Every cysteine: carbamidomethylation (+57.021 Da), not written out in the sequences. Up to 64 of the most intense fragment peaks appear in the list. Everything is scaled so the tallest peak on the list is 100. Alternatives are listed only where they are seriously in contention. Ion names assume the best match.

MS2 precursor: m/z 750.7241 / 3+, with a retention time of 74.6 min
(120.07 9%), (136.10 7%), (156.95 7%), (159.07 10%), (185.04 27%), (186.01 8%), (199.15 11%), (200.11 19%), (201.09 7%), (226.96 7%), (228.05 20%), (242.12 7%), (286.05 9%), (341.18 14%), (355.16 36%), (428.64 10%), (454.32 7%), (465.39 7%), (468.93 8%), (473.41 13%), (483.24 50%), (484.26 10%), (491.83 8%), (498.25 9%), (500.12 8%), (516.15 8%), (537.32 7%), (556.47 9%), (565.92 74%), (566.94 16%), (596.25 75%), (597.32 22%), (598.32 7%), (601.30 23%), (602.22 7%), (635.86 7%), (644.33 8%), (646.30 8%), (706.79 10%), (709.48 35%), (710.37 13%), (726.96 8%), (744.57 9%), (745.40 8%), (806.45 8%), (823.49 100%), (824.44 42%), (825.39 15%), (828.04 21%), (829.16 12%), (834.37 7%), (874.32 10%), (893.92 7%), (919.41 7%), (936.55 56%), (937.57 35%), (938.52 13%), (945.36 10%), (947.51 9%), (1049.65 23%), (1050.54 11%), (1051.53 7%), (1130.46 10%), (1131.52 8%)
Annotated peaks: {"185.04": "y1", "355.16": "y3", "483.24": "y4", "242.12": "y4++", "596.25": "y5", "709.48": "y6", "823.49": "y7", "936.55": "y8", "468.93": "y8++", "1049.65": "y9", "156.95": "b2", "286.05": "b3", "516.15": "b5", "874.32": "b8", "945.36": "b9", "537.32": "b10++", "1130.46": "b11", "565.92": "b11++", "601.30": "b12++", "828.04": "b16++", "465.39": "y4-H2O", "806.45": "y7-NH3", "644.33": "b6 or y12-H2O++", "484.26": "y4 isotope", "597.32": "y5 isotope", "710.37": "y6 isotope", "824.44": "y7 isotope", "937.57": "y8 isotope", "1050.54": "y9 isotope", "1131.52": "b11 isotope"}
Possible identities:
#1 VGEDDQTEAQGALINLIQGLR[Label:13C(6)15N(4)] [99%]
Molecular formula: C88[13C]6H158N24[15N]4O35 | Theoretical neutral mass: 2249.1527 Da | Precursor error: -1.0 ppm | Bonds covered: 15 of 20 | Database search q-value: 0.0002 | From protein: Sec sixty-one protein homolog (SSH1, P38353) | Position in protein: 205-225 | Protein's organism: Saccharomyces cerevisiae

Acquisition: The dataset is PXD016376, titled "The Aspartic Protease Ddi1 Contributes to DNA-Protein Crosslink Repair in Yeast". Sample origin: Saccharomyces cerevisiae. Experimental condition: material: chromatin fraction. Proteolysis was carried out with trypsin. The measurements used Orbitrap Fusion as the mass spectrometer and HCD for fragmentation. Fragments were measured at unit resolution, so match them within 0.5 m/z.